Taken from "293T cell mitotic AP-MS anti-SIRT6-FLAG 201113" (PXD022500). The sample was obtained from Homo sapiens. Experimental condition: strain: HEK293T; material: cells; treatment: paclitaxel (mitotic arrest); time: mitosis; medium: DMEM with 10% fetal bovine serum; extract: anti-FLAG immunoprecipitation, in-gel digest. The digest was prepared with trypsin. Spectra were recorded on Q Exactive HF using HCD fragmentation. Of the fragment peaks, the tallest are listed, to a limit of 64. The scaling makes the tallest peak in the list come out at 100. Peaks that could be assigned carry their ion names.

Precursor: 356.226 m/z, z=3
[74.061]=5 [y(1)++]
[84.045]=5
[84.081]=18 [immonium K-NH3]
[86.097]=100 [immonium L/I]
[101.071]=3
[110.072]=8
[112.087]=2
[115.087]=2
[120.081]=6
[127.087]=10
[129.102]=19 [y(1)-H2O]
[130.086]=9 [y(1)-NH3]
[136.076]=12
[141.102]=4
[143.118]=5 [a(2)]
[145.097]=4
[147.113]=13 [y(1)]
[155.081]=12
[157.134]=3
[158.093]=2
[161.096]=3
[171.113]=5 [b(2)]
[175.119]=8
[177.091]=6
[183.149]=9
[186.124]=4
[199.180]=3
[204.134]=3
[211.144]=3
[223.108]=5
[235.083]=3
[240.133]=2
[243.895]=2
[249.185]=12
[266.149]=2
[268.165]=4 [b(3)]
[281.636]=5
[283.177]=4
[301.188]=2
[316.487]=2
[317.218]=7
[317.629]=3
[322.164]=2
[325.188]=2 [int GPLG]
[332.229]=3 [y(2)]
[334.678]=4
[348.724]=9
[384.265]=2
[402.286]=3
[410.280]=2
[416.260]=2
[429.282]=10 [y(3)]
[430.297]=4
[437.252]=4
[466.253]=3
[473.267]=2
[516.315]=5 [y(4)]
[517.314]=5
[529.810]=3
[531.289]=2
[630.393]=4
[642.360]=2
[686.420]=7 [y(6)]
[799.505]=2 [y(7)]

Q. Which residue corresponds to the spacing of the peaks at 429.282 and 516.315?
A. The interval measures 87.033 and matches serine (S), residue mass 87.032.

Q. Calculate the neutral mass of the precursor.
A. Subtract 1.00728 from the m/z and multiply the result by 3: 1065.656 Da.

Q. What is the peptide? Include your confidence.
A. IGPLGLSPK(cam)K
Confidence: 90%

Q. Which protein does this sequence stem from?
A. Large ribosomal subunit protein uL11 (RPL12, P30050), residues 32 to 41.

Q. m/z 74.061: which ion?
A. The ion observed at m/z 74.061 is y(1)++. It represents the last residue (K), charge 2+.

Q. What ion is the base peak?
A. The peak at m/z 86.097 belongs to immonium L/I, i.e. the immonium ion of leucine or isoleucine.